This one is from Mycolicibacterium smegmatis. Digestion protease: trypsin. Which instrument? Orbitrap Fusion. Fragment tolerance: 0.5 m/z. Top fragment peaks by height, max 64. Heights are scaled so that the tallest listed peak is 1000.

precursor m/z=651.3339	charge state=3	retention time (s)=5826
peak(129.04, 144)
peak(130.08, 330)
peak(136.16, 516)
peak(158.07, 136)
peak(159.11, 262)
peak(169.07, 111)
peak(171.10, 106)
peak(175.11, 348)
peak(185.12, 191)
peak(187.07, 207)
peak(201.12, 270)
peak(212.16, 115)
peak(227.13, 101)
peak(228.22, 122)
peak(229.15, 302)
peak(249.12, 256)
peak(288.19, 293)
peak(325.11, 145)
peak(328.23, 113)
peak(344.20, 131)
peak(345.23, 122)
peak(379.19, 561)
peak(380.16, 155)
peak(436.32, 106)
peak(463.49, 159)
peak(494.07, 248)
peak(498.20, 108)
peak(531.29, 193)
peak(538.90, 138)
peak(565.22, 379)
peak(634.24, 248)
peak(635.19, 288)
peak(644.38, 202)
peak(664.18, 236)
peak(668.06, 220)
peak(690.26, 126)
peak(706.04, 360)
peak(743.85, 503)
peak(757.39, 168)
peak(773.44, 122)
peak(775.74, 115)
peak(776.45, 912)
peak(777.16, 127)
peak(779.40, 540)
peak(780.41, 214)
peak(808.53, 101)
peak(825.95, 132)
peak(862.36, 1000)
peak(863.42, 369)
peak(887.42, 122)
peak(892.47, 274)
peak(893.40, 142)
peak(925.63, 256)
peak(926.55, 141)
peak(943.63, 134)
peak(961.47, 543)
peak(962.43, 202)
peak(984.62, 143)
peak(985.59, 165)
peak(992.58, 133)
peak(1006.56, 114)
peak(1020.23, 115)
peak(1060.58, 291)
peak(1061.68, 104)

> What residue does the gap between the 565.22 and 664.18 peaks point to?
Measured gap 98.96 versus residue mass 99.07: a match to valine (V).

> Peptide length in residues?
17 residues in total.

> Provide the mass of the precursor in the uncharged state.
The m/z less the proton mass (1.00728), all multiplied by 3, is 1950.980 Da.

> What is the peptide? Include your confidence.
RYQADLDVVLDVADGFR
P(correct): 99%
Could also be: n/a

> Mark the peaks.
129.04: a1, 136.16: immonium Y, 158.07: y1-NH3, 175.11: y1, 379.19: y3, 380.16: y3+i, 494.07: y4, 565.22: y5, 634.24: b5, 664.18: y6, 779.40: y7, 780.41: y7+i, 862.36: b7, 863.42: b7+i, 892.47: y8, 893.40: y8+i, 961.47: b8, 962.43: b8+i, 1060.58: b9, 1061.68: b9+i

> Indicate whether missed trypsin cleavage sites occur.
1: after R1.

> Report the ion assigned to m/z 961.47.
Assignment for m/z 961.47: b8, i.e. the first 8 residues (RYQADLDV), charge 1+.